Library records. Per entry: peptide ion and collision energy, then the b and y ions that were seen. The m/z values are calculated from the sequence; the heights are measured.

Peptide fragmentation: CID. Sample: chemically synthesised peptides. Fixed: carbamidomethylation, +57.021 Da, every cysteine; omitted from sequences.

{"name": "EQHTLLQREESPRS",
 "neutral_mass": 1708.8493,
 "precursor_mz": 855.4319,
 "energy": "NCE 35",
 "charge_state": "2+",
 "peaks": [[359.2037,0.140,"y3"],[395.1674,0.040,"b3"],[446.2358,0.620,"y4"],[496.2150,0.070,"b4"],[551.2860,0.020,"y9^2"],[568.2964,0.020,"b9^2"],[575.2784,0.300,"y5"],[607.8280,0.030,"y10^2"],[609.2991,0.050,"b5"],[632.8177,0.020,"b10^2"],[658.3519,0.070,"y11^2"],[676.3337,0.020,"b11^2"],[704.3210,0.270,"y6"],[722.3832,0.120,"b6"],[726.8813,0.200,"y12^2"],[790.9106,1.000,"y13^2"],[802.9106,0.770,"b13^2"],[988.4807,0.030,"y8"],[1006.5428,0.100,"b8"],[1101.5647,0.030,"y9"],[1135.5854,0.420,"b9"],[1264.6281,0.610,"b10"],[1315.6964,0.020,"y11"],[1351.6600,0.100,"b11"]]}

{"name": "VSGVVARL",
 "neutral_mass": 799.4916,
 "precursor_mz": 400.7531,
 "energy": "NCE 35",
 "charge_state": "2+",
 "peaks": [[132.1019,0.090,"y1"],[187.1077,0.350,"b2"],[229.6579,0.020,"y4^2"],[244.1292,0.070,"b3"],[288.2030,0.130,"y2"],[307.7029,0.050,"y6^2"],[335.2057,0.290,"b7^2"],[343.1976,0.690,"b4"],[351.2189,0.050,"y7^2"],[359.2401,0.330,"y3"],[442.2660,0.170,"b5"],[458.3085,0.960,"y4"],[513.3031,0.040,"b6"],[557.3770,0.080,"y5"],[614.3984,1.000,"y6"],[669.4042,0.160,"b7"],[701.4304,0.240,"y7"]]}

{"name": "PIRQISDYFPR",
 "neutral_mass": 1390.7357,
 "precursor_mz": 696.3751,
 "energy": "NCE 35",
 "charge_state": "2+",
 "peaks": [[272.1717,0.030,"y2"],[367.2452,0.040,"b3"],[419.2401,0.020,"y3"],[582.3035,1.000,"y4"],[591.3067,0.040,"y9^2"],[608.3879,0.020,"b5"],[784.3624,0.040,"y6"],[810.4468,0.950,"b7"],[897.4465,0.040,"y7"],[973.5101,0.030,"b8"],[1025.5051,0.070,"y8"],[1120.5786,0.090,"b9"],[1217.6313,0.020,"b10"]]}

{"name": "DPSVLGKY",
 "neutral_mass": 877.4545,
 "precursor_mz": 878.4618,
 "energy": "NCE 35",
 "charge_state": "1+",
 "peaks": [[367.1976,0.020,"y3"],[399.1874,0.020,"b4"],[480.2816,0.060,"y4"],[512.2715,0.130,"b5"],[569.2930,0.100,"b6"],[579.3501,0.030,"y5"],[666.3821,0.040,"y6"],[697.3879,0.070,"b7"],[763.4349,1.000,"y7"]]}

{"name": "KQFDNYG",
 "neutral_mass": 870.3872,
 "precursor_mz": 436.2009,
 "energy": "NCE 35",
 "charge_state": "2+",
 "peaks": [[239.1026,0.100,"y2"],[257.1608,0.020,"b2"],[353.1456,0.020,"y3"],[398.6848,1.000,"b6^2"],[404.2292,0.120,"b3"],[468.1725,0.060,"y4"],[519.2562,0.040,"b4"],[615.2409,0.050,"y5"],[633.2991,0.210,"b5"],[743.2995,0.020,"y6"],[796.3624,0.110,"b6"]]}

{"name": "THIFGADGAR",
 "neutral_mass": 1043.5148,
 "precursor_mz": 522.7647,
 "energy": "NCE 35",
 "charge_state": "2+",
 "peaks": [[175.1190,0.020,"y1"],[239.1139,0.520,"b2"],[303.1775,0.150,"y3"],[352.1979,0.560,"b3"],[418.2045,0.040,"y4"],[472.2408,0.180,"y9^2"],[489.2416,0.040,"y5"],[499.2664,0.130,"b4"],[546.2631,0.250,"y6"],[556.2878,0.020,"b5"],[627.3250,0.030,"b6"],[693.3315,0.880,"y7"],[742.3519,0.110,"b7"],[799.3734,0.470,"b8"],[806.4155,1.000,"y8"],[870.4105,0.020,"b9"]]}

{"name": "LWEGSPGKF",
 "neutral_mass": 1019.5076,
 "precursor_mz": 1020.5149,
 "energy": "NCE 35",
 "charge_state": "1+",
 "peaks": [[294.1812,0.030,"y2"],[351.2027,0.050,"y3"],[429.2133,0.020,"b3"],[448.2554,1.000,"y4"],[535.2875,0.090,"y5"],[573.2667,0.060,"b5"],[592.3090,0.250,"y6"],[670.3195,0.030,"b6"],[721.3515,0.250,"y7"],[727.3409,0.040,"b7"],[855.4359,0.240,"b8"],[907.4308,0.070,"y8"]]}

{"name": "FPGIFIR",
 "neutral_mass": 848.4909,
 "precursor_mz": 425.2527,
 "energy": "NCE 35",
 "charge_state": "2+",
 "peaks": [[175.1190,0.020,"y1"],[245.1284,0.100,"b2"],[288.2030,0.020,"y2"],[302.1499,0.030,"b3"],[351.7185,1.000,"y6^2"],[415.2340,0.070,"b4"],[435.2714,0.160,"y3"],[548.3555,0.030,"y4"],[562.3024,0.010,"b5"],[605.3770,0.440,"y5"],[675.3865,0.010,"b6"],[702.4297,0.100,"y6"]]}

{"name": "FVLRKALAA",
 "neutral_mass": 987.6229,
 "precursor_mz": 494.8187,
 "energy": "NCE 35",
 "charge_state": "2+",
 "peaks": [[161.0921,0.140,"y2"],[247.1441,0.650,"b2"],[274.1761,0.080,"y3"],[315.2083,0.040,"y6^2"],[345.2133,0.090,"y4"],[358.2343,0.130,"b6^2"],[360.2282,0.090,"b3"],[371.7503,0.560,"y7^2"],[414.7763,0.870,"b7^2"],[421.2845,0.320,"y8^2"],[450.2949,0.900,"b8^2"],[473.3082,0.450,"y5"],[516.3293,0.160,"b4"],[629.4093,0.190,"y6"],[644.4243,0.370,"b5"],[715.4614,0.680,"b6"],[742.4934,1.000,"y7"],[828.5454,0.720,"b7"],[841.5618,0.050,"y8"],[899.5825,0.020,"b8"]]}

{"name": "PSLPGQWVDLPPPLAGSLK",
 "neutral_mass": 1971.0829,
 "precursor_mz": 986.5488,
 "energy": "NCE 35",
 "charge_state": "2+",
 "peaks": [[404.2504,0.020,"y4"],[475.2875,0.020,"y5"],[580.3090,0.030,"b6"],[685.4243,0.020,"y7"],[766.3882,0.060,"b7"],[782.4771,0.100,"y8"],[837.9643,0.670,"y16^2"],[865.4567,0.070,"b8"],[879.5298,1.000,"y9"],[894.5063,0.200,"y17^2"],[992.6139,0.140,"y10"],[1093.5676,0.280,"b10"],[1107.6409,0.230,"y11"],[1190.6205,0.020,"b11"],[1206.7092,0.170,"y12"],[1392.7886,0.130,"y13"],[1497.8101,0.010,"b14"],[1520.8472,0.010,"y14"],[1568.8472,0.020,"b15"],[1577.8687,0.010,"y15"],[1674.9214,0.050,"y16"]]}

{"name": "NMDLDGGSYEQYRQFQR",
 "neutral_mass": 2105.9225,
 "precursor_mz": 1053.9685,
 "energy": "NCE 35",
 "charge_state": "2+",
 "peaks": [[578.3045,0.020,"y4"],[731.3471,0.010,"y11^2"],[759.8578,1.000,"y12^2"],[817.3713,0.020,"y13^2"],[873.9133,0.370,"y14^2"],[931.4268,0.030,"y15^2"],[1025.5276,0.040,"y7"],[1932.8181,0.020,"b16"]]}

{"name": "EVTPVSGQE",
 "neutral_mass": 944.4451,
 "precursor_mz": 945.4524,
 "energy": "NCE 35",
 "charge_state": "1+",
 "peaks": [[420.1725,0.070,"y4"],[526.2871,0.070,"b5"],[613.3192,0.040,"b6"],[616.2937,1.000,"y6"],[670.3406,0.040,"b7"],[717.3414,0.400,"y7"],[798.3992,0.220,"b8"]]}

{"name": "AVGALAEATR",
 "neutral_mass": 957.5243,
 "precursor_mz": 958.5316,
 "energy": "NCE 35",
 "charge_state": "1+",
 "peaks": [[276.1666,0.050,"y2"],[299.1714,0.090,"b4"],[347.2037,1.000,"y3"],[412.2554,0.260,"b5"],[476.2463,0.110,"y4"],[483.2926,0.330,"b6"],[547.2834,0.230,"y5"],[612.3351,0.550,"b7"],[660.3675,0.220,"y6"],[683.3723,0.350,"b8"],[731.4046,0.340,"y7"],[784.4199,0.350,"b9"],[788.4261,0.520,"y8"],[887.4945,0.100,"y9"]]}